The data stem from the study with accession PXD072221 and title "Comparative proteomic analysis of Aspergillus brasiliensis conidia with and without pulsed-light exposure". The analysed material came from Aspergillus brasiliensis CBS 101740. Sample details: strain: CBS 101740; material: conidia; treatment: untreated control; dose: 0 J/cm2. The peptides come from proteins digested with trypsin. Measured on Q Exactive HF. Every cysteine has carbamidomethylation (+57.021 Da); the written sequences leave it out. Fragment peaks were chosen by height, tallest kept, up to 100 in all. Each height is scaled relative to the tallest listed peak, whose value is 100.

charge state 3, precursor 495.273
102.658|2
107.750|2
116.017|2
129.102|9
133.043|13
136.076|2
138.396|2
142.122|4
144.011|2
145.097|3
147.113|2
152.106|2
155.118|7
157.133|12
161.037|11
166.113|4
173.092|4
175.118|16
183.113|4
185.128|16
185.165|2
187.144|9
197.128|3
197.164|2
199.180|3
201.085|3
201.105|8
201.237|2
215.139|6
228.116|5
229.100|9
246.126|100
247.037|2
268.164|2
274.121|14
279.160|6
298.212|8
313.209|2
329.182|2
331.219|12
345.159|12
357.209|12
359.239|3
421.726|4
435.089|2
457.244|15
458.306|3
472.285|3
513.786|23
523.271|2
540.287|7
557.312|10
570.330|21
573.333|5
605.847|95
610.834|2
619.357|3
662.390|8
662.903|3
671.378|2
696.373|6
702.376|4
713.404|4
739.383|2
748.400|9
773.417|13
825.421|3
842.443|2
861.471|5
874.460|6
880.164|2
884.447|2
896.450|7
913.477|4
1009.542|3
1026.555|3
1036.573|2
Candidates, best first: {"CIAIIAEGVPERR": "very high, 99%"}
Modifications: only the fixed ones | Chemical formula: C63H110N20O19S | Calculated mass: 1482.7977 Da | Intensity explained: 72% | Bond coverage: 10 of 12 | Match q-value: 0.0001 | Taxon: Aspergillus brasiliensis | Order not shown by the fragments: G8-V9, P10-E11
Ion assignments: y1 at 175.118, y2 at 331.219, y2²⁺ at 166.113, y4 at 557.312, y4²⁺ at 279.160, y6 at 713.404, y6²⁺ at 357.209, y7 at 842.443, y7²⁺ at 421.726, y8 at 913.477, y8²⁺ at 457.244, y9²⁺ at 513.786, y10²⁺ at 570.330, y11²⁺ at 605.847, y12²⁺ at 662.390, b2 at 274.121, b3 at 345.159, y2-H2O at 313.209, y4-NH3 at 540.287, y6-NH3 at 696.373, y7-NH3 at 825.421, y8-NH3 at 896.450, y9-NH3 at 1009.542, a1 at 133.043, a2 at 246.126, int IA-CO at 157.133, int AE-CO at 173.092, int IA at 185.128, int VP at 197.128, int AE at 201.085, int IAI at 298.212
Probable co-eluting peptide: LTAEDVIAR/2 at m/z 494.28, with b2 at 215.139, y3 at 359.239, y4 at 458.306, y5 at 573.333, y6 at 702.376, y7 at 773.417, y8 at 874.460